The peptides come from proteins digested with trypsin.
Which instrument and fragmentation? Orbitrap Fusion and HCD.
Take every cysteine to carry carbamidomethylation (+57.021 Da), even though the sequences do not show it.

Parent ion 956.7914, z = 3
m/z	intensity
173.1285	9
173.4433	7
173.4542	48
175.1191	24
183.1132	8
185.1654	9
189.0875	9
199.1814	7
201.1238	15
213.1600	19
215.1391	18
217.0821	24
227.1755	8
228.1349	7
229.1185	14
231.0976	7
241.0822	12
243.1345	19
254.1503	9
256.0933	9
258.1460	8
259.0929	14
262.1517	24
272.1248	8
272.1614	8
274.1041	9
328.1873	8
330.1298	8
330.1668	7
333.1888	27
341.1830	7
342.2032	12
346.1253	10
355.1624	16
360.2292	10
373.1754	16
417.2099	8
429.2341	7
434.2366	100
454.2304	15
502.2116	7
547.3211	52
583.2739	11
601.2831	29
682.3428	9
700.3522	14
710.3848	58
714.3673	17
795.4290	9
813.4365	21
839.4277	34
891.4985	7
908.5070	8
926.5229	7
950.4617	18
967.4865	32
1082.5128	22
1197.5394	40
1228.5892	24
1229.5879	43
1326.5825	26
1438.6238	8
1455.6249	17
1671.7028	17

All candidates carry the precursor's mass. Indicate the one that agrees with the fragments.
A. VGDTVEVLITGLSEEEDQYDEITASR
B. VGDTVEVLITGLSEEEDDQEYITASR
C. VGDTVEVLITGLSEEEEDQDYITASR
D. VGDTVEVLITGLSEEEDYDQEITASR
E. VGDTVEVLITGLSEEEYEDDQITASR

B

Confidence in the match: 99%
Identified fragments: y1 +R at 175.1191 | y2 +S at 262.1517 | y3 +A at 333.1888 | y4 +T at 434.2366 | y5 +I at 547.3211 | y6 +Y at 710.3848 | y7 +E at 839.4277 | y8 +Q at 967.4865 | y9 +D at 1082.5128 | y10 +D at 1197.5394 | y11 +E at 1326.5825 | y12 +E at 1455.6249 | y14 +SE at 1671.7028 | b3 +VGD at 272.1248 | b4 +T at 373.1754 | b6 +VE at 601.2831 | b7 +V at 700.3522 | b8 +L at 813.4365 | b9 +I at 926.5229 | y4-NH3 at 417.2099 | y8-NH3 at 950.4617 | b4-H2O at 355.1624 | b5-H2O at 454.2304 | b6-H2O at 583.2739 | b7-H2O at 682.3428 | b8-H2O at 795.4290 | b9-H2O at 908.5070 | int. TV-CO at 173.1285 | int. TV-H2O at 183.1132 | int. VL-CO at 185.1654 | int. DT-CO at 189.0875 | int. LI-CO at 199.1814 | int. TV at 201.1238 | int. VL at 213.1600 | int. IT at 215.1391 | int. DT at 217.0821 | int. LI at 227.1755 | int. VE at 229.1185 | int. EE-CO at 231.0976 | int. EE-H2O at 241.0822 | int. ITG-H2O at 254.1503 | int. GDT-H2O at 256.0933 | int. GLS at 258.1460 | int. EE at 259.0929 | int. ITG at 272.1614 | int. GDT at 274.1041 | int. VEV at 328.1873 | int. TVE at 330.1668 | int. EVL at 342.2032 | int. SEE at 346.1253 | int. TVEV at 429.2341